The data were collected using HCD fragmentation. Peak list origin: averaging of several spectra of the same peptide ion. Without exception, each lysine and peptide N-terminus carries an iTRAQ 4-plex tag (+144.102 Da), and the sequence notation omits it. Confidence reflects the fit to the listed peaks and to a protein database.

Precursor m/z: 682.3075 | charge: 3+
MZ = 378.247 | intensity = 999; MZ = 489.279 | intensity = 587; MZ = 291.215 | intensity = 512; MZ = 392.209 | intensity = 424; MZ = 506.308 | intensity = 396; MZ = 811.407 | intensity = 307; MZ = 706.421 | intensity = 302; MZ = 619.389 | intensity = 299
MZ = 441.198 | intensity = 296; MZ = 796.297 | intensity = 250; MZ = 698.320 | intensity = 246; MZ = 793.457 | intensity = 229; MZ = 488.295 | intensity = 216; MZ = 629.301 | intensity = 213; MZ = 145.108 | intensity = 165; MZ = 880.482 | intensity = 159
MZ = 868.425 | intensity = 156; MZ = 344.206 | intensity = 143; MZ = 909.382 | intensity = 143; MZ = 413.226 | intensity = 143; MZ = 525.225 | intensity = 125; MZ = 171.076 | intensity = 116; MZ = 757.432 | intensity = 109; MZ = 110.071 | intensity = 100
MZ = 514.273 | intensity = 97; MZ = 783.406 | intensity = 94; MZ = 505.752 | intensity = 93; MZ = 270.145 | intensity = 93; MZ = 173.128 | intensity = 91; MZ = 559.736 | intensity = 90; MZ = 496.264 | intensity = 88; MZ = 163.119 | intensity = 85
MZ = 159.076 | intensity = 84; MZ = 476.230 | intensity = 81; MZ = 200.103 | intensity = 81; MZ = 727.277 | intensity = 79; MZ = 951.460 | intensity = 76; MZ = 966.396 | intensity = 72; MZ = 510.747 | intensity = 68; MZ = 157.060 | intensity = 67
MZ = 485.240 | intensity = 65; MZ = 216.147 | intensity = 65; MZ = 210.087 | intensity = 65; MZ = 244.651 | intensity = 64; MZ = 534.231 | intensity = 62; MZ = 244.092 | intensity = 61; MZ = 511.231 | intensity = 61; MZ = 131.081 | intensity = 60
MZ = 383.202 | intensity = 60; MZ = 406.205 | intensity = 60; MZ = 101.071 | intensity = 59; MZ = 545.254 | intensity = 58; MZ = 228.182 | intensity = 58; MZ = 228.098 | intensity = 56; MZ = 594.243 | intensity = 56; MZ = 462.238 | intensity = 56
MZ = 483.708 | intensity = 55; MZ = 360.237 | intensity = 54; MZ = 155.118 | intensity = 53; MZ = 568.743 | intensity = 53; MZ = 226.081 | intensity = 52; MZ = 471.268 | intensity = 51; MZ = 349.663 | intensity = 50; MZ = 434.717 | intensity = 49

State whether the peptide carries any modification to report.
Yes, this peptide has phosphorylation on S3 and phosphorylation on S6.

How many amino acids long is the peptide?
16 residues.

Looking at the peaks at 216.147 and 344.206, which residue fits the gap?
The peaks are 128.059 apart, matching glutamine (Q) with residue mass 128.059.

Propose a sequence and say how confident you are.
AQS[+79.9663]TDS[+79.9663]LGTSSSLQSK
Estimated confidence: 90%
Lower-ranked matches: AQST[+79.9663]DS[+79.9663]LGTSSSLQSK (prob. 5%)

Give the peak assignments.
291.215 (y1); 378.247 (y2); 506.308 (y3); 619.389 (y4); 706.421 (y5); 793.457 (y6); 880.482 (y7); 216.147 (b1); 344.206 (b2); 727.277 (b5); 360.237 (y2-H2O); 488.295 (y3-H2O); 489.279 (y3-NH3); 244.651 (y3-H2O(2+)); 413.226 (b3-H3PO4); 514.273 (b4-H3PO4); 594.243 (b4-H2O); 629.301 (b5-H3PO4); 796.297 (b6-H3PO4); 909.382 (b7-H3PO4); 966.396 (b8-H3PO4); 131.081 (GT-CO internal); 159.076 (GT internal); 101.071 (imm. Q); 145.108 (intact tag)